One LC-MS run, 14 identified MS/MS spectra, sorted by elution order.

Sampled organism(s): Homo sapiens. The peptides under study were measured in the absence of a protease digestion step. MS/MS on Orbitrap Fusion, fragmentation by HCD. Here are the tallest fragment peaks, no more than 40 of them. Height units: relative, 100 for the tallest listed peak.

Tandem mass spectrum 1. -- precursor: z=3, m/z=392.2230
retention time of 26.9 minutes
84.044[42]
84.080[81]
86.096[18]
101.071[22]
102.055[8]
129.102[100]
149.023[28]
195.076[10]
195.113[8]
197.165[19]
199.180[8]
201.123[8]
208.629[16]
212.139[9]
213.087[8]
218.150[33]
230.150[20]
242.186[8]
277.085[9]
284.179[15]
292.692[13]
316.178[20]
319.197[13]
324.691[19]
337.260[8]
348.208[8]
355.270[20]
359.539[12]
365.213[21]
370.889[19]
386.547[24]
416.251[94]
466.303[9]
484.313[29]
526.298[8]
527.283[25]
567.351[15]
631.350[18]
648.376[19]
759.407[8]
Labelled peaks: y2 +KA 218.150 | y3 +T 319.197 | y4 +P 416.251 | y4++ 208.629 | b2 +KL 242.186 | b3 +L 355.270 | b4 +E 484.313 | b5 +M(ox) 631.350 | b5++ 316.178 | b6 +Q 759.407 | y2-NH3 201.123 | y5-H2O 526.298 | y5-NH3 527.283 | b3-H2O 337.260 | b4-H2O 466.303 | b5-CH4SO 567.351 | precursor-CH4SO+++ 370.889 | precursor-NH3+++ 386.547 | int TK-H2O 212.139 | int TK 230.150 | int EM(ox) 277.085 | Imm-E-H2O 84.044 | Imm-K-NH3 84.080 | Imm-L/I 86.096 | Imm-Q 101.071 | Imm-E 102.055
Putative IDs:
1. KLLEM(ox)QPTKA (prob. 0.99)
PTMs: oxidation on M5; Formula: C51H91N13O16S; Error: +3.8 ppm

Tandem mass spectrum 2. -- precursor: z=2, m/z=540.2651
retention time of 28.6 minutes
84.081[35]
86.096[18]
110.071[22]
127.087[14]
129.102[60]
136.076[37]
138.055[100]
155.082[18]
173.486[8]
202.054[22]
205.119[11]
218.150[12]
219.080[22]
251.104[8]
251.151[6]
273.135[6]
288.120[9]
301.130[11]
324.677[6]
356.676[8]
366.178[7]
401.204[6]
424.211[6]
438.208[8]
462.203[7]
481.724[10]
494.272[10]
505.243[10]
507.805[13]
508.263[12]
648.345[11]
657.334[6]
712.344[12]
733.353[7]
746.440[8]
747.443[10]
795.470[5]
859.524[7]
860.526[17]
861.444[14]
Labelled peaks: y2 +SV 205.119 | y4 +HY 505.243 | y6 +DI 733.353 | y7 +K 861.444 | b2 +AM(ox) 219.080 | b4 +KD 462.203 | b6 +IH 712.344 | b6++ 356.676 | b7++ +Y 438.208 | b8++ +S 481.724 | b2-CH4SO 155.082 | b6-CH4SO 648.345 | precursor-CH4SO++ 508.263 | int DIH 366.178 | int KDIH 494.272 | Imm-K-NH3 84.081 | Imm-L/I 86.096 | Imm-H 110.071 | Imm-Y 136.076
Putative IDs:
1. AM(ox)KDIHYSV (prob. 0.99)
PTMs: oxidation on M2; Formula: C47H74N12O15S; Error: +3.6 ppm

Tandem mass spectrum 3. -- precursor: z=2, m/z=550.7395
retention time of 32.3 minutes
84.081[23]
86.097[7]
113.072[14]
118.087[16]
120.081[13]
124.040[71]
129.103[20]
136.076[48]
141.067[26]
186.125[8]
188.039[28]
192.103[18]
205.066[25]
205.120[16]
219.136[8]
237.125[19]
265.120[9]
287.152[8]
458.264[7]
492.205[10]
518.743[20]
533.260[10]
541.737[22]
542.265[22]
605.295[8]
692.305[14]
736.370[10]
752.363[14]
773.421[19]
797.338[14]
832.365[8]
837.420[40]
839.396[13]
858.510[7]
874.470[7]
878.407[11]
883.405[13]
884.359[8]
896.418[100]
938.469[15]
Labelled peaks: y1 +V 118.087 | y2 +S 205.120 | y5 +RED 605.295 | y6 +F 752.363 | y7 +S 839.396 | y8 +G 896.418 | b2 +GM(ox) 205.066 | b9++ 492.205 | y8-H2O 878.407 | b2-CH4SO 141.067 | b8-CH4SO 832.365 | precursor-CH4SO++ 518.743 | precursor-H2O++ 541.737 | Imm-F 120.081
Putative IDs:
1. GM(ox)GSFREDSV (prob. 0.99)
PTMs: oxidation on M2; Formula: C44H69N13O18S; Error: +3.7 ppm
Probable second peptide in the scan: YTTDRVM(ox)TV (2+, m/z 551.27): y2 219.136 | b2 265.120 | b6 736.370 | y7 837.420 | b7 883.405 | y8 938.469

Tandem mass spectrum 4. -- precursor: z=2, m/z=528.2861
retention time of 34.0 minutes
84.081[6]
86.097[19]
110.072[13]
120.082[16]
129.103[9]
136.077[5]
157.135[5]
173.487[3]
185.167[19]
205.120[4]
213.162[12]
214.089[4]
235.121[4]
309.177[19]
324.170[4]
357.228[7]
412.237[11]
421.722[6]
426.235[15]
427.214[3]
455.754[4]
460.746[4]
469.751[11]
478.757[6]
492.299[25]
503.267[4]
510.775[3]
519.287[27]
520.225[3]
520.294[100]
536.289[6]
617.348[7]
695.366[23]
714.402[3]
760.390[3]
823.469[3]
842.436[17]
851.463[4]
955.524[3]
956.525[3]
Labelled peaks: y2 +SV 205.120 | y5 +PPH 536.289 | b3 +RLS 357.228 | b4 +Y 520.294 | b5 +P 617.348 | b5++ 309.177 | b6 +P 714.402 | b7 +H 851.463 | b7++ 426.235 | b8++ +S 469.751 | y3-H2O 324.170 | b4-NH3 503.267 | b8-H2O++ 460.746 | a4 492.299 | a7 823.469 | precursor-H2O++ 519.287 | int PH 235.121 | Imm-L/I 86.097 | Imm-H 110.072 | Imm-Y 136.077
Putative IDs:
1. RLSYPPHSV (prob. 0.99)
PTMs: none; Formula: C48H74N14O13; Error: +1.6 ppm

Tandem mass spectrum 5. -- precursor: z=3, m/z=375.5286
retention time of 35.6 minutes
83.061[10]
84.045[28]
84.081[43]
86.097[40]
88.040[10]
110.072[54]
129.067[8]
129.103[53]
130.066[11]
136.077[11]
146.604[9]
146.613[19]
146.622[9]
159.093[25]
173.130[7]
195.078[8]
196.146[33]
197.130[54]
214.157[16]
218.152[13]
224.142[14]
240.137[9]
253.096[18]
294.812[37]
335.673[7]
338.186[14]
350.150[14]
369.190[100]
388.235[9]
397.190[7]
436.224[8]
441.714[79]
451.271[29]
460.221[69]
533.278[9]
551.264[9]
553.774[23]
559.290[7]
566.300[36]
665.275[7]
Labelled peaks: y3 +YRL 451.271 | y4 +D 566.300 | b4 460.221 | b5 +V 559.290 | Imm-L/I 86.097 | Imm-D 88.040 | Imm-Y 136.077
Putative IDs:
1. RTSDVDYRL (prob. 0.90)
PTMs: none; Formula: C47H77N15O17; Error: +1.6 ppm

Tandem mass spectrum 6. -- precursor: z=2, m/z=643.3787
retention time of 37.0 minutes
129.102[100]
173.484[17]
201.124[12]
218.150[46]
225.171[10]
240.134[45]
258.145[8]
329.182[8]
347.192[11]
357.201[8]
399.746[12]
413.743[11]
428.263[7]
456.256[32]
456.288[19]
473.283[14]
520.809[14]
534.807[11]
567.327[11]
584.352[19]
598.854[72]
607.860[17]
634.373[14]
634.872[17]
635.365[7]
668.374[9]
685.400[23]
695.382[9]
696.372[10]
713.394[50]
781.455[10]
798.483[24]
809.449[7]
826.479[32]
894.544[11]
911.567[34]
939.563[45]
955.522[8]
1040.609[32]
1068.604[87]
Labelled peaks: y2 +KA 218.150 | y3 +E 347.192 | b4 456.256 | b5 +K 584.352 | b6 +E 713.394 | b6++ 357.201 | b7 +I 826.479 | b7++ 413.743 | b8 +L 939.563 | b9 +E 1068.604 | b9++ 534.807 | b10++ +K 598.854 | y2-NH3 201.124 | y3-H2O 329.182 | b5-NH3 567.327 | b6-H2O 695.382 | b6-NH3 696.372 | b7-NH3 809.449 | a4 428.263 | a6 685.400 | a7 798.483 | a8 911.567 | a9 1040.609 | precursor-H2O++ 634.373 | int EK-H2O 240.134 | int EK 258.145 | precursor-H2O++ M+1 634.872
Putative IDs:
1. RLGEKEILEKA (prob. 0.99)
PTMs: none; Formula: C56H100N16O18; Error: +2.1 ppm

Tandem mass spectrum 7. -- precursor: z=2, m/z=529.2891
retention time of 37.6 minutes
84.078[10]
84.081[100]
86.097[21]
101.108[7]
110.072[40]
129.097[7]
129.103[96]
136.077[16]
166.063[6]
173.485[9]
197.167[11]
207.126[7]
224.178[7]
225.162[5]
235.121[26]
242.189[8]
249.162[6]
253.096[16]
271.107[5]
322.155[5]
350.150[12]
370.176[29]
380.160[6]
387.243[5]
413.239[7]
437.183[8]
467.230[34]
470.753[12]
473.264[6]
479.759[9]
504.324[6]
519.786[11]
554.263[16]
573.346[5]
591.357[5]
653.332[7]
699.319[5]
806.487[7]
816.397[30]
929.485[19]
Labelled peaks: y3 +HDV 370.176 | y4 +P 467.230 | y5 +S 554.263 | y6 +V 653.332 | y7 +Y 816.397 | y8 +L 929.485 | b2 +KL 242.189 | b4 +YV 504.324 | b5 +S 591.357 | b7++ +PH 413.239 | b8++ +D 470.753 | b2-H2O 224.178 | b2-NH3 225.162 | b3-H2O 387.243 | b5-H2O 573.346 | a1 101.108 | int PH-CO 207.126 | int PH 235.121 | int HD 253.096 | int SPH 322.155 | int PHD 350.150 | int SPHD 437.183 | Imm-K-NH3 84.081 | Imm-L/I 86.097 | Imm-H 110.072 | Imm-Y 136.077
Putative IDs:
1. KLYVSPHDV (prob. 0.99)
PTMs: none; Formula: C49H76N12O14; Error: +3.1 ppm

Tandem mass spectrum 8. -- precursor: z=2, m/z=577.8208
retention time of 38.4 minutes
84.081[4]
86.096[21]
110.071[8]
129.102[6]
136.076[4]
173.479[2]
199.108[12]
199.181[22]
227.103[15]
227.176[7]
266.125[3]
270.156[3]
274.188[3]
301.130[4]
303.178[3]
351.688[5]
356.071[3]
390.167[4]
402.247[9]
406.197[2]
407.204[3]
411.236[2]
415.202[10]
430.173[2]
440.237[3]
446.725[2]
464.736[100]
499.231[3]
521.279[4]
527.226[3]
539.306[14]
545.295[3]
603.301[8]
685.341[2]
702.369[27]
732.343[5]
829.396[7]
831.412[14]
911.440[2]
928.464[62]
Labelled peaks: y2 +RV 274.188 | y3 +Q 402.247 | y4 +H 539.306 | y4++ 270.156 | y5 +Y 702.369 | y5++ 351.688 | y6 +E 831.412 | y7 +P 928.464 | y7++ 464.736 | y8++ +L 521.279 | b2 +LL 227.176 | y5-NH3 685.341 | y6-H2O++ 407.204 | y7-NH3 911.440 | a2 199.181 | int PE-CO 199.108 | int PE 227.103 | int HQ 266.125 | int YH 301.130 | int PEY 390.167 | int EYH 430.173 | int PEYH 527.226 | Imm-L/I 86.096 | Imm-H 110.071 | Imm-Y 136.076
Putative IDs:
1. LLPEYHQRV (prob. 0.99)
PTMs: none; Formula: C53H83N15O14; Error: +2.3 ppm

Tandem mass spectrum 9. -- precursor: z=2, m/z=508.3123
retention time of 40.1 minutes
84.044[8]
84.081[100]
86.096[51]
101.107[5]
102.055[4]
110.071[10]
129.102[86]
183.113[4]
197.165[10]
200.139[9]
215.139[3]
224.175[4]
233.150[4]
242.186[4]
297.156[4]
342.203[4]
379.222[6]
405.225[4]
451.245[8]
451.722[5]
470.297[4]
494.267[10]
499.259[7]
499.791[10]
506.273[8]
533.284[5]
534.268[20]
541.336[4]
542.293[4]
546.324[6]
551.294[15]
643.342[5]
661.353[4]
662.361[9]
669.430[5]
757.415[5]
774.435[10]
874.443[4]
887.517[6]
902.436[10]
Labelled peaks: y2 +TI 233.150 | y5 +AKN 546.324 | y6 +D 661.353 | y7 +L 774.435 | y8 +L 887.517 | b2 +KL 242.186 | b4 +LD 470.297 | b5 +A 541.336 | b6 +K 669.430 | y2-H2O 215.139 | y6-H2O 643.342 | y7-NH3 757.415 | b2-H2O 224.175 | a1 101.107 | int LLD 342.203 | Imm-K-NH3 84.081 | Imm-L/I 86.096
Putative IDs:
1. KLLDAKNTI (prob. 0.99)
PTMs: none; Formula: C45H82N12O14; Error: +2.7 ppm

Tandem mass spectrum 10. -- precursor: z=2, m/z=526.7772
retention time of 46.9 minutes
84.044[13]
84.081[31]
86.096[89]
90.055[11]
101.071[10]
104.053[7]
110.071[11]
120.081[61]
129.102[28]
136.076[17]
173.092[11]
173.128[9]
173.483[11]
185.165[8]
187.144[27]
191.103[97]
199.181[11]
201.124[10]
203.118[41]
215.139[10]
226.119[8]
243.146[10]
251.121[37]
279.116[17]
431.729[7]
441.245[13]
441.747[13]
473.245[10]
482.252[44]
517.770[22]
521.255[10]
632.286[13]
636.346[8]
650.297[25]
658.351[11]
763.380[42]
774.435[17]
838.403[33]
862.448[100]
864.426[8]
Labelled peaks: y1 +A 90.055 | y2 +T 191.103 | y7 774.435 | b2 +FM 279.116 | b4 +NK 521.255 | b5 +E 650.297 | b6 +I 763.380 | b7 +V 862.448 | b7++ 431.729 | b8++ +T 482.252 | y2-H2O 173.092 | b5-H2O 632.286 | b8-H2O++ 473.245 | a2 251.121 | precursor-H2O++ 517.770 | int VT-CO 173.128 | int VT 201.124 | int NK 243.146 | Imm-E-H2O 84.044 | Imm-K-NH3 84.081 | Imm-L/I 86.096 | Imm-M 104.053 | Imm-F 120.081
Putative IDs:
1. FMNKEIVTA (prob. 0.99)
PTMs: none; Formula: C47H77N11O14S; Error: +2.5 ppm

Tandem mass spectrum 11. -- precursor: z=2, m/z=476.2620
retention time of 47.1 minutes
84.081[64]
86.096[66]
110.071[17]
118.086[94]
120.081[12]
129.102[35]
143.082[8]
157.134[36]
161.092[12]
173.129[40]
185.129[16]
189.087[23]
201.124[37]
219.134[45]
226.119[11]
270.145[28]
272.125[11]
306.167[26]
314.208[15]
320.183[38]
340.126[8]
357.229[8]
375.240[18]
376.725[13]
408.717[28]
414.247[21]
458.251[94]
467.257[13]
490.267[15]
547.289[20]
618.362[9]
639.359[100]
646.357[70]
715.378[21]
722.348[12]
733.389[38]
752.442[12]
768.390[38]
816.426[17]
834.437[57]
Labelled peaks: y1 +V 118.086 | y2 +T 219.134 | y3 +S 306.167 | b3 +KFV 375.240 | b4 +D 490.267 | b5 +G 547.289 | b6 +V 646.357 | b7 +S 733.389 | b8 +T 834.437 | y2-H2O 201.124 | b3-H2O 357.229 | b7-H2O 715.378 | b8-H2O 816.426 | b8-H2O++ 408.717 | a6 618.362 | precursor-H2O++ 467.257 | int ST-CO 161.092 | int ST 189.087 | int VDG 272.125 | Imm-K-NH3 84.081 | Imm-F 120.081
Putative IDs:
1. KFVDGVSTV (prob. 0.99)
PTMs: none; Formula: C43H70N10O14; Error: +2.3 ppm

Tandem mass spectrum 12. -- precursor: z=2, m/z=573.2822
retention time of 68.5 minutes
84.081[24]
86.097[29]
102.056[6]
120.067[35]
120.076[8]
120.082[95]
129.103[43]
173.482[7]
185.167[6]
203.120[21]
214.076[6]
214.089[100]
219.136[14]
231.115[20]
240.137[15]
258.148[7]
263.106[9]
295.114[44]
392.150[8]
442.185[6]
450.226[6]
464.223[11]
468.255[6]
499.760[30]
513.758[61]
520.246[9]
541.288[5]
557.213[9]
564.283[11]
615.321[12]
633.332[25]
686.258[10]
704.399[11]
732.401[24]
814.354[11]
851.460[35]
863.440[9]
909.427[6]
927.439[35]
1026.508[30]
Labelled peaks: y1 +T 120.067 | y2 +V 219.136 | y7 851.460 | b2 +FM(ox) 295.114 | b3 +F 442.185 | b4 +D 557.213 | b5 +E 686.258 | b6 +K 814.354 | b7 +L 927.439 | b7++ 464.223 | b8 +V 1026.508 | b8++ 513.758 | y1-H2O 102.056 | b2-CH4SO 231.115 | b7-CH4SO 863.440 | b7-H2O 909.427 | precursor-CH4SO++ 541.288 | precursor-H2O++ 564.283 | int EK-H2O 240.137 | int EK 258.148 | int FD 263.106 | int FDE 392.150 | int FDEK 520.246 | Imm-K-NH3 84.081 | Imm-L/I 86.097 | Imm-F 120.082
Putative IDs:
1. FM(ox)FDEKLVT (prob. 0.99)
PTMs: oxidation on M2; Formula: C53H80N10O16S; Error: +2.1 ppm

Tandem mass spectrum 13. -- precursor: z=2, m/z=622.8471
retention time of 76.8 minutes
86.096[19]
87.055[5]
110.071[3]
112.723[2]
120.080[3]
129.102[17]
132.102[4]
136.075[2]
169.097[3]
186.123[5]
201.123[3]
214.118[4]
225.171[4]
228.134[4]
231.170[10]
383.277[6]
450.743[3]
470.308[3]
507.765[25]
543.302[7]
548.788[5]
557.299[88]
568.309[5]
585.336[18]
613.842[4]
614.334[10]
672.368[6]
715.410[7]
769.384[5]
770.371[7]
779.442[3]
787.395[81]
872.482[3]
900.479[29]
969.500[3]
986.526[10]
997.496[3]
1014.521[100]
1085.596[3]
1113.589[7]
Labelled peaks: y1 +L 132.102 | y2 +V 231.170 | b3 +RLL 383.277 | b4 +S 470.308 | b5 +D 585.336 | b6 +S 672.368 | b7 +D 787.395 | b8 +L 900.479 | b8++ 450.743 | b9 +N 1014.521 | b9++ 507.765 | b10 +V 1113.589 | b10++ 557.299 | b5-NH3 568.309 | b7-H2O 769.384 | b7-NH3 770.371 | b9-NH3 997.496 | b10-NH3++ 548.788 | a8 872.482 | a9 986.526 | a10 1085.596 | precursor-H2O++ 613.842 | precursor-NH3++ 614.334 | int NV-CO 186.123 | int LS 201.123 | int NV 214.118 | int LN 228.134 | Imm-L/I 86.096 | Imm-N 87.055
Putative IDs:
1. RLLSDSDLNVL (prob. 0.99)
PTMs: none; Formula: C53H93N15O19; Error: +2.0 ppm

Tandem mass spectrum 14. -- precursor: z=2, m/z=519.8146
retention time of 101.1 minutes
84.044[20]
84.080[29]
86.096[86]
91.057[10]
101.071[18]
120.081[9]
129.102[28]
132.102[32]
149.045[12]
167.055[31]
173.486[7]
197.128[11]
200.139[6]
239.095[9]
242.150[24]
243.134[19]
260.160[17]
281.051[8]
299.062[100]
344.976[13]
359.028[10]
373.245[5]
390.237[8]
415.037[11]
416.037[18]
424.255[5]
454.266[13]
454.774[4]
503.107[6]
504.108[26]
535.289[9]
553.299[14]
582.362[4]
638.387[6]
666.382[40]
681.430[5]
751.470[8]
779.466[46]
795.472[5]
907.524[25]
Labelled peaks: y1 +L 132.102 | y2 +Q 260.160 | y3 +I 373.245 | b4 424.255 | b5 +E 553.299 | b6 +L 666.382 | b7 +I 779.466 | b7++ 390.237 | b8 +Q 907.524 | b8++ 454.266 | y2-H2O 242.150 | y2-NH3 243.134 | b5-H2O 535.289 | a1 84.044 | a2 197.128 | a6 638.387 | a7 751.470 | int AK 200.139 | Imm-K-NH3 84.080 | Imm-L/I 86.096 | Imm-Q 101.071
Putative IDs:
1. (pyro)-QLAKELIQL (prob. 0.85)
2. NVPELILQL (prob. 0.05)
3. SPTGLPLIQL (prob. 0.05)
More than one sequence is compatible with the scan.
PTMs: cyclisation to pyroglutamate on the N-terminus; Formula: C48H83N11O14; Error: +2.5 ppm